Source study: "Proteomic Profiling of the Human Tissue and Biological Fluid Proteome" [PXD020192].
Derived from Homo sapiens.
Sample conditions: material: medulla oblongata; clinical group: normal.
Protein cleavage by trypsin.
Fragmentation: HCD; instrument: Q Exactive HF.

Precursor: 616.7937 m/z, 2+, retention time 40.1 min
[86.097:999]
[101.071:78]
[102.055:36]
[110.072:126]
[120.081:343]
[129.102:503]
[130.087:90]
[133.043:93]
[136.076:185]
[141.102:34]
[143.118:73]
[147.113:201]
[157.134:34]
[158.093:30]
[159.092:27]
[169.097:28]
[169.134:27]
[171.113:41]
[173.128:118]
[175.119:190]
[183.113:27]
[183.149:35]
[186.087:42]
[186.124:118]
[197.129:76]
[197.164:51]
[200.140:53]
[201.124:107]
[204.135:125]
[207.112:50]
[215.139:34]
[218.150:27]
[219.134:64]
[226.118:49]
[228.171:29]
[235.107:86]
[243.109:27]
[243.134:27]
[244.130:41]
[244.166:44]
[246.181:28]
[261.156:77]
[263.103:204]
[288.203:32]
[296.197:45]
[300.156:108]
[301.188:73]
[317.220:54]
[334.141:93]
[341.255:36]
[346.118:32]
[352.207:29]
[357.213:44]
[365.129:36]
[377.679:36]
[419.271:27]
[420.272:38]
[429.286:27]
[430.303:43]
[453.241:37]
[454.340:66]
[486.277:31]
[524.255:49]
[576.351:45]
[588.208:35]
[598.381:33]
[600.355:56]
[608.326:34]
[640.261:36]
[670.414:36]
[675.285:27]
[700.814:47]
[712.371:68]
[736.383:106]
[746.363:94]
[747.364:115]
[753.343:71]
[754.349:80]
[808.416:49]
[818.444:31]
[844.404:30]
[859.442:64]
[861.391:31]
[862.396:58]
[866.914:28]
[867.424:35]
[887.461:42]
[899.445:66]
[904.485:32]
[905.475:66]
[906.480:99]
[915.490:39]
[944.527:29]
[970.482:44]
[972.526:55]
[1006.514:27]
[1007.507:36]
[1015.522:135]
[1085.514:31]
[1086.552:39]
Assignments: 147.11 (y1 +K), 244.17 (y2 +P), 429.29 (y3 +K[+57.0215]), 576.35 (y4 +F), 736.38 (y5 +C[+57.0215]), 899.45 (y6 +Y), 970.48 (y7 +A), 1085.51 (y8 +D), 263.10 (b2 +FD), 334.14 (b3 +A), 129.10 (y1-H2O), 130.09 (y1-NH3), 235.11 (a2), 120.08 (imm F), 133.04 (imm C(cam)), 136.08 (imm Y)
Candidate: FDAYC[+57.0215]FK[+57.0215]PK (70%)
Measured neutral mass: 1231.573 Da